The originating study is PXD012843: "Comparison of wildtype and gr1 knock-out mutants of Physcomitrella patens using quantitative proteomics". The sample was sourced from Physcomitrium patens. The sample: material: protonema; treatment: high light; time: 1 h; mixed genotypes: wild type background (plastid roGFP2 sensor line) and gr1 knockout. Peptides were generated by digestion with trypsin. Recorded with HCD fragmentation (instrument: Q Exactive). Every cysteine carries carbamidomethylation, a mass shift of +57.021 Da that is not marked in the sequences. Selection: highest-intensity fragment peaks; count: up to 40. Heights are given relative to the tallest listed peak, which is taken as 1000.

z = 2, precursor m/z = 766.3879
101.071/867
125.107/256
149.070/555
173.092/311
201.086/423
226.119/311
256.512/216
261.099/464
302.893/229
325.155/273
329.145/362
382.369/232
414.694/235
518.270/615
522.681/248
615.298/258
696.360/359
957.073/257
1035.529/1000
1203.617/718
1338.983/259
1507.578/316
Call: AEQPAPELDGYLTK (highly likely, 90%)
Molecular formula: C68H106N16O24 | Calculated monoisotopic mass: 1530.7566 Da | Bonds covered: 4 of 13 | Protein's organism: Physcomitrium patens | Precursor neutral mass: 1530.761 Da | Order taken from the database: A1-E2, P4-A5, P6-L8, D9-K14
Labelled peaks: 696.360 is y6; 1035.529 is y9 +PEL; 518.270 is y9^2; 1203.617 is y11 +PA; 201.086 is b2 +AE; 329.145 is b3 +Q; 173.092 is a2; 226.119 is internal QP; 101.071 is immonium Q